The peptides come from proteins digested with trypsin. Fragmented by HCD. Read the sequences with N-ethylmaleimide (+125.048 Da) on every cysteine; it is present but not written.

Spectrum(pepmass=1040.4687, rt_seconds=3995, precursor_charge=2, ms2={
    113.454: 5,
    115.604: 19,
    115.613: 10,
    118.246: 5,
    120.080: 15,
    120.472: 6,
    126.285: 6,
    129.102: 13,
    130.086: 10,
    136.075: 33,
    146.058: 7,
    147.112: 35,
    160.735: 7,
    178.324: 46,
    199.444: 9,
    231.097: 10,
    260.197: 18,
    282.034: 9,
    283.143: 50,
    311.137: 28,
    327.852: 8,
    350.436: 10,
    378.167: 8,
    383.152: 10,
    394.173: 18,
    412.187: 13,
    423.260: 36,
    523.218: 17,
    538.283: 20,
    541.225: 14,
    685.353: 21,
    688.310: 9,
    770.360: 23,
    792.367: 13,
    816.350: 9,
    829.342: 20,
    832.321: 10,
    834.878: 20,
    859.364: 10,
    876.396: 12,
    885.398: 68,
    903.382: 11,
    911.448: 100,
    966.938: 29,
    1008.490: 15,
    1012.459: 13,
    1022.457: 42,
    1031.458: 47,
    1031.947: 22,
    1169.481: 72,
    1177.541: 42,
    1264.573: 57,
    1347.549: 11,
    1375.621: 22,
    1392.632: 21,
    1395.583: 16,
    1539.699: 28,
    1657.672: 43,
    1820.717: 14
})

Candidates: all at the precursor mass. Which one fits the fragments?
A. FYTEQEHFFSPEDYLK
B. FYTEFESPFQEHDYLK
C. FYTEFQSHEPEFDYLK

Candidate C. Series b and y, matched ions: 15 for A, 17 for B and 24 for C.

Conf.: 0.99
Explained peaks: y7+ = 911.448, b9+ = 1169.481, y14++ = 885.398, y10+ = 1264.573, a2+ = 283.143, p-H2O++ = 1031.458, b13+ = 1657.672, y9+ = 1177.541, y8-H2O+ = 1022.457, y3+ = 423.260, y1+ = 147.112, Y immonium = 136.075, y15++ = 966.938, y12+ = 1539.699, b2+ = 311.137, y12++ = 770.360, p-NH3++ = 1031.947, y11-NH3+ = 1375.621, y11+ = 1392.632, y5+ = 685.353, b13++ = 829.342, y13++ = 834.878, y4+ = 538.283, y2+ = 260.197, b3-H2O+ = 394.173, b4-H2O+ = 523.218, b11+ = 1395.583, F immonium = 120.080, b4+ = 541.225, b14+ = 1820.717, b3+ = 412.187, y1-H2O+ = 129.102, y14-H2O++ = 876.396, b7+ = 903.382, y1-NH3+ = 130.086, internal TE = 231.097, b6+ = 816.350, y11-NH3++ = 688.310, internal TEF = 378.167